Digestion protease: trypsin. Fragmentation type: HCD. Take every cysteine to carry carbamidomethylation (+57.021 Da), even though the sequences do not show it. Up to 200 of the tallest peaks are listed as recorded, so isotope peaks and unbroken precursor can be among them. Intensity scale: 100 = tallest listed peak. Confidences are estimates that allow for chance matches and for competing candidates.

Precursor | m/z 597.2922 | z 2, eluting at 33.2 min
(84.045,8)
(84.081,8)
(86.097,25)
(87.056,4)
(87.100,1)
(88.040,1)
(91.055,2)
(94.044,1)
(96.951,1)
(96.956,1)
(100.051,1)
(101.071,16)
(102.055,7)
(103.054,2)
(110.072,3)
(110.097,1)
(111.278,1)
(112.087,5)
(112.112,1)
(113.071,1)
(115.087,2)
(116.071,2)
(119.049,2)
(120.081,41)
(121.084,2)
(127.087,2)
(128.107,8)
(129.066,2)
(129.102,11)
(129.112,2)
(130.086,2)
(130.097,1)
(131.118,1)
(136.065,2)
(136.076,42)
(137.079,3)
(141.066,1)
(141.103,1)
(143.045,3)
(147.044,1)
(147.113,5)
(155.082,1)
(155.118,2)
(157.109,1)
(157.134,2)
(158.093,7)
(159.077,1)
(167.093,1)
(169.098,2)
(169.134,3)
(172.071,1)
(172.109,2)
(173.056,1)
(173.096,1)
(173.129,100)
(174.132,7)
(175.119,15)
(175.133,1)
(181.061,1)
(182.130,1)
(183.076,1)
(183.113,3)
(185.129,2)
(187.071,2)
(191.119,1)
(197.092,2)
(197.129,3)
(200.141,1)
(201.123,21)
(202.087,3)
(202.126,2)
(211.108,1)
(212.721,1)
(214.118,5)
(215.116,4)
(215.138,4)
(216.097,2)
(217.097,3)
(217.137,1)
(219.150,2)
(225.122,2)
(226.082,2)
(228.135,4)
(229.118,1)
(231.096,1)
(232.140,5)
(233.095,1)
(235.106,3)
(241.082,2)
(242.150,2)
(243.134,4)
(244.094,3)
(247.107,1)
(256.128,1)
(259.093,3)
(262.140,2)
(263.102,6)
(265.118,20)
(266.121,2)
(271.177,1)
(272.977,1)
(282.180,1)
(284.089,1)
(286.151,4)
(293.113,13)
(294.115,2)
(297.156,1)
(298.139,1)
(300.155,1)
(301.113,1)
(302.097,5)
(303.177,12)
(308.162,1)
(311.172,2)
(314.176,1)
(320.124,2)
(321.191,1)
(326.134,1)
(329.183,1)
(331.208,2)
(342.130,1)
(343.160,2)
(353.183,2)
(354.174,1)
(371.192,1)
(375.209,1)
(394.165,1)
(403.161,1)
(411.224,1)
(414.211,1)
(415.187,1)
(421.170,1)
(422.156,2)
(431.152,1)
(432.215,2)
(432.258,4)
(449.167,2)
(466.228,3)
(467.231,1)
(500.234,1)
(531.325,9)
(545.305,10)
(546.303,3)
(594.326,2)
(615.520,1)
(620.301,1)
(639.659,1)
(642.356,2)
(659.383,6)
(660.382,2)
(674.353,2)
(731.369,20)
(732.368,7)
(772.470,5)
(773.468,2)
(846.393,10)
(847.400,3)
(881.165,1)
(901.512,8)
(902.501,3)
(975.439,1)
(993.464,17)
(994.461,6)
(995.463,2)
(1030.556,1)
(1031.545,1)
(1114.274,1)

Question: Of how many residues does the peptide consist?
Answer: It has 11 residues.

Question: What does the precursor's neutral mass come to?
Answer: With 1.00728 as the proton mass, (m/z − 1.00728) × 2 = 1192.570 Da.

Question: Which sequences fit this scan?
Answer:
  TVFDGELEAGR [99%]

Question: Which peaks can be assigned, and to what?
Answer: 84.05 is Imm-E-18 | 86.10 is Imm-L/I | 87.10 is Imm-L/I isotope | 88.04 is Imm-D | 101.07 is internal-AG-28 | 102.06 is Imm-E | 112.09 is Imm-R-17 | 120.08 is Imm-F | 121.08 is Imm-F isotope | 129.07 is internal-AG | 129.11 is Imm-R | 157.11 is y1-18 | 158.09 is y1-17 | 159.08 is internal-GE-28 | 173.06 is internal-DG | 173.13 is a2 | 174.13 is a2 isotope | 175.12 is y1 | 183.11 is b2-18 | 187.07 is internal-GE | 201.12 is b2 | 202.13 is b2 isotope | 215.12 is y2-17 | 215.14 is internal-EL-28 | 225.12 is internal-EL-18 | 232.14 is y2 | 235.11 is internal-FD-28 | 243.13 is internal-EL | 263.10 is internal-FD | 284.09 is internal-DGE-18 | 286.15 is y3-17 | 300.16 is internal-GEL | 302.10 is internal-DGE | 303.18 is y3 | 320.12 is internal-FDG | 371.19 is internal-LEAG | 414.21 is y4-18 | 449.17 is internal-FDGE | 545.31 is y5 | 546.30 is y5 isotope | 674.35 is y6 | 731.37 is y7 | 732.37 is y7 isotope | 846.39 is y8 | 847.40 is y8 isotope | 993.46 is y9 | 994.46 is y9 isotope | 995.46 is y9 2nd isotope

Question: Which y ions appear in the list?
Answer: y1, y2, y3, y5, y6, y7, y8 and y9.